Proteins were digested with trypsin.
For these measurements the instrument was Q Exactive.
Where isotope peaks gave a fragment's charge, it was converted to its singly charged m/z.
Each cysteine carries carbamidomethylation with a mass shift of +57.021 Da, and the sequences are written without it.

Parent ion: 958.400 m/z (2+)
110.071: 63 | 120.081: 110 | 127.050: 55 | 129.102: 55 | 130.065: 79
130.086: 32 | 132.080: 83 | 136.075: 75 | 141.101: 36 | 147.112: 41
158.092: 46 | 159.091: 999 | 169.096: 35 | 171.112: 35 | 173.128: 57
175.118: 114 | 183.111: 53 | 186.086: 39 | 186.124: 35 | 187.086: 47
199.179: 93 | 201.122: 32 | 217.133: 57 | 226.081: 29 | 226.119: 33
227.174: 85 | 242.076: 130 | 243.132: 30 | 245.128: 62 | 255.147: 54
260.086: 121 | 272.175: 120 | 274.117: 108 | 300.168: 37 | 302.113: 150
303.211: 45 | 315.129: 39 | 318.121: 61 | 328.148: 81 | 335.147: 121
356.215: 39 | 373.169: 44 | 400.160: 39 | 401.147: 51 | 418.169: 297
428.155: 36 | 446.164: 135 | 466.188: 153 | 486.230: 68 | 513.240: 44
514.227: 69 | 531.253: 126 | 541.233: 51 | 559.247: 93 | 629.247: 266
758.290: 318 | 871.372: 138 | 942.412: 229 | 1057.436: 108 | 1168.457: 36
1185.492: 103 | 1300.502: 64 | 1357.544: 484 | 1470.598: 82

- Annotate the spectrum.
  {"175.118": "y1", "335.147": "y2", "466.188": "y3", "629.247": "y4", "758.290": "y5", "871.372": "y6", "942.412": "y7", "1057.436": "y8", "1185.492": "y9", "1357.544": "y11", "260.086": "b3", "446.164": "b4", "559.247": "b5", "158.092": "y1-NH3", "318.121": "y2-NH3", "1168.457": "y9-NH3", "127.050": "b2-H2O", "242.076": "b3-H2O", "428.155": "b4-H2O", "541.233": "b5-H2O", "418.169": "a4", "531.253": "a5", "171.112": "internal LG", "243.132": "internal IE", "272.175": "internal WL-CO", "274.117": "internal DW-CO", "300.168": "internal WL", "302.113": "internal DW", "315.129": "internal QDA", "136.075": "immonium Y", "159.091": "immonium W"}

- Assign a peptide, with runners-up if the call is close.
  GSDWLGDQDAIEYMCR
Match probability: 99%
Close rivals: none

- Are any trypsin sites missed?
  None present.